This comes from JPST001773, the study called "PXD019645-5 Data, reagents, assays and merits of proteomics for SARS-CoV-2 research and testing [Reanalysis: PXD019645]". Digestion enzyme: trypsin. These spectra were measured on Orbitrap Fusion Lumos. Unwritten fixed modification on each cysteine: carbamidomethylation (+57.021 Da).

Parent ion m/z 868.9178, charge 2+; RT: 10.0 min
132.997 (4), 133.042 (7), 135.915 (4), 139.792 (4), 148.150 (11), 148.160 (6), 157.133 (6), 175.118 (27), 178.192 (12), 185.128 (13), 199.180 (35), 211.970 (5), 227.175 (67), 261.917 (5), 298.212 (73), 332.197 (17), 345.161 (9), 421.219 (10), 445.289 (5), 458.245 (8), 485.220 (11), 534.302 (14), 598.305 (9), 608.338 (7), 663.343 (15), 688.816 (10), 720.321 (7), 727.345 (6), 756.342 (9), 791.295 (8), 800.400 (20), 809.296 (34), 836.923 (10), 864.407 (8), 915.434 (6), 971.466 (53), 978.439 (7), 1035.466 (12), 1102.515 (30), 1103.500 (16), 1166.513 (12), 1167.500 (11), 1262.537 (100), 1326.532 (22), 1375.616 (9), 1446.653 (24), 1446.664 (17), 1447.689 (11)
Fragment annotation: 175.118 -> y1 +R; 485.220 -> y3 +YM[Oxidation]; 598.305 -> y4 +L; 727.345 -> y5 +E; 864.407 -> y6 +H; 978.439 -> y7 +N; 1035.466 -> y8 +G; 1166.513 -> y9 +M; 1326.532 -> y10 +C; 720.321 -> y11^2 +L; 227.175 -> b2 +IL; 298.212 -> b3 +A; 421.219 -> y3-CH4SO; 534.302 -> y4-CH4SO; 663.343 -> y5-CH4SO; 800.400 -> y6-CH4SO; 971.466 -> y8-CH4SO; 1102.515 -> y9-CH4SO; 1262.537 -> y10-CH4SO; 1375.616 -> y11-CH4SO; 1446.664 -> y12-CH4SO; 199.180 -> a2; 836.923 -> precursor-CH4SO^2; 345.161 -> int(ALC); 458.245 -> int(LALC); 133.042 -> imm C(cam)
Potential peptides:
  ILALCMGNHELYM[Oxidation]R - confident, 99%
Mods: oxidation on M13; Calculated mass: 1735.8208 Da; Mass error: +0.1 ppm; Neutral mass: 1735.821 Da; Residues whose order the peaks leave open: Y12-M13